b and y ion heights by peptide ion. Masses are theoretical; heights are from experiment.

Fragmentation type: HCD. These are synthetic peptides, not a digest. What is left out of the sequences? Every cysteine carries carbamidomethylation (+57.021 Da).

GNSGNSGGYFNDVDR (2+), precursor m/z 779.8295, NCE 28
172.072 20 = b2, 175.119 22 = y1, 259.104 15 = b3, 290.146 19 = y2,
389.214 17 = y3, 430.168 8 = b5, 504.241 17 = y4, 618.284 42 = y5,
622.271 8 = y11^2, 650.781 9 = y12^2, 694.297 16 = y13^2, 765.353 75 = y6,
794.306 9 = b9, 928.416 34 = y7, 985.437 54 = y8, 1042.459 100 = y9,
1129.491 73 = y10, 1243.534 19 = y11

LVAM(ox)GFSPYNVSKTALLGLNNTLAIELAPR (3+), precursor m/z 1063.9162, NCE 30
175.119 40 = y1, 213.160 77 = b2, 272.172 75 = y2, 284.197 51 = b3,
343.209 42 = y3, 456.293 44 = y4, 488.254 16 = b5, 585.336 64 = y5,
635.322 21 = b6, 698.420 56 = y6, 722.354 19 = b7, 769.457 75 = y7,
848.442 22 = b16^2, 882.541 42 = y8, 983.588 52 = y9, 1097.631 92 = y10,
1195.582 25 = b11, 1211.674 52 = y11, 1381.780 100 = y13, 1494.864 35 = y14

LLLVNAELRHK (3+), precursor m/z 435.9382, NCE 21
147.113 1 = y1, 227.175 15 = b2, 277.182 1 = y4^2, 284.172 1 = y2,
340.259 1 = b3, 377.222 1 = y6^2, 434.243 6 = y7^2, 439.328 1 = b4,
440.273 1 = y3, 483.778 15 = y8^2, 540.320 100 = y9^2, 553.357 1 = y4,
580.351 1 = b10^2, 596.862 20 = y10^2, 682.399 1 = y5, 753.437 1 = y6,
753.451 1 = b7, 867.480 2 = y7, 966.548 1 = y8, 1022.636 1 = b9

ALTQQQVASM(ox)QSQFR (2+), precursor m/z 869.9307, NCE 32
175.119 10 = y1, 185.128 26 = b2, 286.176 11 = b3, 322.187 16 = y2,
414.235 7 = b4, 450.246 10 = y3, 537.278 22 = y4, 542.293 12 = b5,
665.337 19 = y5, 670.352 10 = b6, 769.420 4 = b7, 812.372 14 = y6,
840.457 1 = b8, 899.404 50 = y7, 970.441 100 = y8, 1069.510 51 = y9,
1197.568 40 = y10, 1325.627 26 = y11, 1453.685 6 = y12, 1554.733 3 = y13

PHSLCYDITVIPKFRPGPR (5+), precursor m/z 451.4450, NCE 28
175.119 6 = y1, 235.119 16 = b2, 298.136 11 = b5^2, 318.859 3 = y8^3,
322.151 7 = b3, 356.554 4 = y9^3, 423.259 11 = y11^3, 426.246 4 = y4,
435.235 16 = b4, 437.182 4 = b7^2, 460.954 14 = y12^3, 477.785 75 = y8^2,
499.296 14 = y13^3, 534.327 35 = y9^2, 553.651 8 = y14^3, 583.861 40 = y10^2,
595.266 25 = b5, 634.385 100 = y11^2, 690.927 15 = y12^2, 748.441 14 = y13^2,
873.356 3 = b7

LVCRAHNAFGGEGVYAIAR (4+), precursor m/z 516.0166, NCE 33
175.119 19 = y1, 180.124 1 = y3^2, 213.160 3 = b2, 246.156 17 = y2,
297.174 11 = y5^2, 359.240 51 = y3, 369.197 3 = b6^2, 373.190 1 = b3,
376.191 1 = b10^3, 426.219 24 = b7^2, 430.277 78 = y4, 461.737 33 = b8^2,
490.242 1 = b14^3, 529.292 3 = b4, 535.272 18 = b9^2, 563.782 18 = b10^2,
592.293 33 = b11^2, 593.341 100 = y5, 600.329 5 = b5, 656.814 24 = b12^2,
685.325 90 = b13^2, 692.409 2 = y6, 734.859 13 = b14^2, 737.388 13 = b6,
749.430 3 = y7, 816.391 2 = b15^2, 851.430 8 = b7, 922.468 10 = b8,
1069.536 5 = b9, 1126.557 2 = b10

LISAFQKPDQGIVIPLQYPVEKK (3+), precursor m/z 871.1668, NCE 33
147.113 4 = y1, 227.175 28 = b2, 275.208 9 = y2, 314.207 9 = b3,
385.245 5 = b4, 404.250 6 = y3, 502.792 2 = y8^2, 532.313 4 = b5,
551.319 35 = y9^2, 593.317 13 = b11^2, 600.372 47 = y5, 607.861 4 = y10^2,
649.859 6 = b12^2, 660.372 7 = b6, 699.393 2 = b13^2, 763.435 19 = y6,
788.466 4 = b7, 891.493 10 = y7, 912.517 1 = y16^2, 976.564 2 = y17^2,
1000.546 3 = b9, 1004.578 8 = y8, 1040.594 2 = y18^2, 1101.630 100 = y9,
1114.128 1 = y19^2, 1128.605 2 = b10, 1185.626 18 = b11, 1193.162 7 = y21^2,
1214.714 13 = y10, 1298.710 11 = b12, 1313.783 9 = y11, 1397.779 9 = b13,
1510.863 4 = b14, 1824.027 3 = y16

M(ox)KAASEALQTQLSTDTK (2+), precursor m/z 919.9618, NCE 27
147.113 4 = y1, 248.160 71 = y2, 276.138 76 = b2, 347.175 68 = b3,
363.187 17 = y3, 418.212 44 = b4, 464.235 21 = y4, 505.244 14 = b5,
551.267 59 = y5, 634.286 28 = b6, 664.351 37 = y6, 705.324 20 = b7,
792.410 28 = y7, 796.385 5 = b15^2, 818.408 38 = b8, 846.444 13 = y16^2,
846.909 5 = b16^2, 893.457 62 = y8, 946.466 32 = b9, 1021.516 59 = y9,
1047.514 12 = b10, 1134.600 54 = y10, 1175.573 22 = b11, 1205.637 69 = y11,
1288.657 20 = b12, 1334.680 44 = y12, 1375.689 6 = b13, 1421.712 73 = y13,
1492.749 91 = y14, 1563.786 100 = y15, 1591.763 39 = b15

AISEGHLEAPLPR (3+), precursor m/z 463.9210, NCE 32
175.119 6 = y1, 185.128 24 = b2, 241.658 4 = y4^2, 272.172 16 = y2,
277.176 1 = y5^2, 298.145 1 = b6^2, 385.256 4 = y3, 419.209 2 = b8^2,
466.769 28 = y8^2, 482.309 45 = y4, 495.280 27 = y9^2, 553.346 51 = y5,
559.796 8 = b11^2, 559.801 8 = y10^2, 603.317 100 = y11^2, 608.322 3 = b12^2,
659.859 5 = y12^2, 682.388 76 = y6, 795.472 71 = y7, 837.410 1 = b8,
908.447 1 = b9, 932.531 4 = y8, 989.553 9 = y9

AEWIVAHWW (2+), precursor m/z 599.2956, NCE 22
201.087 32 = b2, 205.097 23 = y1, 387.166 42 = b3, 391.176 12 = y2,
499.256 51 = y7^2, 500.250 26 = b4, 528.235 12 = y3, 599.319 100 = b5,
698.341 79 = y5, 807.415 9 = b7, 811.425 52 = y6, 993.494 10 = b8,
997.504 52 = y7